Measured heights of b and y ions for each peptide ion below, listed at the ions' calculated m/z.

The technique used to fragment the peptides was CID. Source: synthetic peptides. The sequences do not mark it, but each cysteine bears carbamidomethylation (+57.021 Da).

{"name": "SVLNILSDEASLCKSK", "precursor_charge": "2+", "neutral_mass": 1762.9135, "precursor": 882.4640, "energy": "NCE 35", "peaks": [[300.192,2,"b3"],[362.240,4,"y3"],[414.235,10,"b4"],[461.737,1,"y8^2"],[519.250,1,"y9^2"],[522.270,16,"y4"],[527.319,21,"b5"],[562.766,1,"y10^2"],[619.308,4,"y11^2"],[635.354,11,"y5"],[640.403,8,"b6"],[675.850,9,"y12^2"],[722.387,23,"y6"],[727.435,3,"b7"],[732.872,35,"y13^2"],[765.895,2,"b14^2"],[789.414,68,"y14^2"],[793.424,25,"y7"],[809.411,2,"b15^2"],[838.948,4,"y15^2"],[842.462,11,"b8"],[922.466,47,"y8"],[971.504,5,"b9"],[1037.493,31,"y9"],[1042.542,6,"b10"],[1124.525,95,"y10"],[1129.573,3,"b11"],[1237.609,100,"y11"],[1242.658,2,"b12"],[1350.693,16,"y12"],[1402.688,3,"b13"],[1464.736,11,"y13"],[1530.783,2,"b14"],[1577.820,2,"y14"],[1617.815,5,"b15"]]}

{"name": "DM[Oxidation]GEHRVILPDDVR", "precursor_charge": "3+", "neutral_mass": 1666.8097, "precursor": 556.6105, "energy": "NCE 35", "peaks": [[175.119,3,"y1"],[195.111,1,"y3^2"],[263.070,3,"b2"],[274.187,49,"y2"],[301.151,4,"y5^2"],[320.091,1,"b3"],[357.693,2,"y6^2"],[371.650,4,"b6^2"],[389.214,4,"y3"],[414.235,1,"y7^2"],[421.185,10,"b7^2"],[449.134,2,"b4"],[463.769,8,"y8^2"],[477.727,23,"b8^2"],[504.241,3,"y4"],[534.269,39,"b9^2"],[541.819,7,"y9^2"],[582.795,2,"b10^2"],[586.193,1,"b5"],[601.294,23,"y5"],[610.349,7,"y10^2"],[640.309,12,"b11^2"],[697.822,100,"b12^2"],[703.381,25,"y12^2"],[714.378,9,"y6"],[742.294,1,"b6"],[747.356,2,"b13^2"],[776.899,1,"y13^2"],[827.462,3,"y7"],[841.362,2,"b7"],[926.531,1,"y8"],[954.446,4,"b8"],[1067.530,6,"b9"]]}

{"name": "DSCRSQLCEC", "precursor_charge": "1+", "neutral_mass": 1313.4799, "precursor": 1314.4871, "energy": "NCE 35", "peaks": [[468.122,1,"y3"],[519.198,2,"b4"],[581.206,1,"y4"],[606.230,1,"b5"],[709.264,1,"y5"],[734.289,2,"b6"],[796.296,1,"y6"],[847.373,2,"b7"],[952.398,3,"y7"],[1007.403,2,"b8"],[1112.428,4,"y8"],[1136.446,24,"b9"],[1199.460,100,"y9"]]}

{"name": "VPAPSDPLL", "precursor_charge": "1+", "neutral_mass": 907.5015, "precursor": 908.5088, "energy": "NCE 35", "peaks": [[268.166,2,"b3"],[342.239,11,"y3"],[365.218,1,"b4"],[452.250,2,"b5"],[457.266,4,"y4"],[544.298,1,"y5"],[567.277,100,"b6"],[641.350,72,"y6"],[664.330,1,"b7"],[712.388,19,"y7"],[777.414,27,"b8"],[809.440,17,"y8"]]}

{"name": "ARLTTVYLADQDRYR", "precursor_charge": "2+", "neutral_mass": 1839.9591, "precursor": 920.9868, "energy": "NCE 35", "peaks": [[338.182,6,"y2"],[341.230,1,"b3"],[442.277,1,"b4"],[462.220,1,"y7^2"],[494.283,22,"y3"],[495.293,6,"b9^2"],[543.325,1,"b5"],[609.310,1,"y4"],[642.393,2,"b6"],[649.828,1,"y10^2"],[674.349,1,"b12^2"],[700.352,1,"y11^2"],[737.369,22,"y5"],[750.876,1,"y12^2"],[752.399,4,"b13^2"],[805.457,2,"b7"],[807.418,1,"y13^2"],[833.931,100,"b14^2"],[852.396,3,"y6"],[885.468,4,"y14^2"],[923.433,1,"y7"],[989.578,4,"b9"],[1036.517,1,"y8"],[1104.605,83,"b10"],[1199.580,1,"y9"],[1232.663,3,"b11"],[1298.649,1,"y10"],[1347.690,34,"b12"],[1399.696,1,"y11"],[1500.744,1,"y12"],[1503.791,1,"b13"],[1613.828,1,"y13"],[1666.855,2,"b14"]]}

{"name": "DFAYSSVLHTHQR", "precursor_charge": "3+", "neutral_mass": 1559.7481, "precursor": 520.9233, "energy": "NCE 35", "peaks": [[175.119,1,"y1"],[220.622,1,"y3^2"],[263.103,12,"b2"],[271.146,1,"y4^2"],[303.178,1,"y2"],[334.140,7,"b3"],[339.675,1,"y5^2"],[396.217,1,"y6^2"],[440.236,1,"y3"],[445.751,1,"y7^2"],[489.267,3,"y8^2"],[497.203,2,"b4"],[532.783,21,"y9^2"],[541.284,1,"y4"],[584.235,1,"b5"],[614.315,49,"y10^2"],[629.796,1,"b11^2"],[649.834,100,"y11^2"],[671.267,1,"b6"],[678.343,1,"y5"],[693.826,1,"b12^2"],[770.336,1,"b7"],[791.427,1,"y6"],[883.420,1,"b8"],[890.495,1,"y7"],[1020.479,1,"b9"],[1064.560,1,"y9"]]}

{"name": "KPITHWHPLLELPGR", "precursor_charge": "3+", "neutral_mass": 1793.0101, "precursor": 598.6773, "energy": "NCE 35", "peaks": [[175.119,1,"y1"],[220.647,1,"b4^2"],[226.155,3,"b2"],[232.140,1,"y2"],[286.164,1,"y5^2"],[289.176,1,"b5^2"],[329.193,16,"y3"],[339.239,3,"b3"],[342.706,1,"y6^2"],[382.216,1,"b6^2"],[399.248,1,"y7^2"],[440.287,3,"b4"],[442.277,65,"y4"],[447.774,89,"y8^2"],[450.746,40,"b7^2"],[499.272,9,"b8^2"],[516.303,15,"y9^2"],[571.320,42,"y5"],[577.346,10,"b5"],[609.343,5,"y10^2"],[612.356,20,"b10^2"],[676.877,25,"b11^2"],[677.873,23,"y11^2"],[684.404,91,"y6"],[728.396,50,"y12^2"],[733.419,16,"b12^2"],[763.425,11,"b6"],[784.938,40,"y13^2"],[797.488,19,"y7"],[810.456,3,"b14^2"],[894.541,100,"y8"],[900.484,65,"b7"],[1031.600,8,"y9"],[1110.621,1,"b9"],[1217.679,3,"y10"],[1223.705,1,"b10"],[1354.738,1,"y11"]]}

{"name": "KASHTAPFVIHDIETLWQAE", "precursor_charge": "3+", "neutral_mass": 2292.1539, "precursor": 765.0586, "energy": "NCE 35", "peaks": [[219.098,2,"y2"],[263.143,1,"b5^2"],[287.171,1,"b3"],[347.156,5,"y3"],[347.188,5,"b7^2"],[420.722,1,"b8^2"],[424.230,1,"b4"],[470.256,2,"b9^2"],[525.278,2,"b5"],[526.798,3,"b10^2"],[533.235,13,"y4"],[595.327,2,"b11^2"],[596.315,2,"b6"],[621.293,2,"y10^2"],[646.320,3,"y5"],[652.841,4,"b12^2"],[677.836,11,"y11^2"],[709.383,14,"b13^2"],[727.370,4,"y12^2"],[747.367,22,"y6"],[773.904,4,"b14^2"],[800.904,2,"y13^2"],[824.428,15,"b15^2"],[840.436,3,"b8"],[849.430,4,"y14^2"],[876.410,4,"y7"],[880.970,100,"b16^2"],[935.473,4,"y16^2"],[939.505,5,"b9"],[974.010,96,"b17^2"],[989.494,1,"y8"],[1038.039,86,"b18^2"],[1047.518,6,"y18^2"],[1052.589,1,"b10"],[1073.558,42,"b19^2"],[1104.521,1,"y9"],[1189.648,1,"b11"],[1304.675,1,"b12"]]}

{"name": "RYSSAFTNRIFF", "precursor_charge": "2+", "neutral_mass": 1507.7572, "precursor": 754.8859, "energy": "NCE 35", "peaks": [[313.155,15,"y2"],[320.172,5,"b2"],[399.219,1,"y6^2"],[407.198,6,"b7^2"],[407.204,6,"b3"],[426.239,2,"y3"],[464.220,2,"b8^2"],[494.236,6,"b4"],[508.272,2,"y8^2"],[542.270,83,"b9^2"],[565.273,13,"b5"],[582.340,8,"y4"],[595.304,1,"y10^2"],[598.812,28,"b10^2"],[672.346,100,"b11^2"],[696.383,9,"y5"],[712.341,30,"b6"],[797.430,8,"y6"],[813.389,14,"b7"],[927.432,13,"b8"],[944.499,17,"y7"],[1015.536,10,"y8"],[1083.533,1,"b9"],[1102.568,11,"y9"],[1189.600,15,"y10"],[1196.617,2,"b10"],[1343.686,1,"b11"],[1352.663,24,"y11"]]}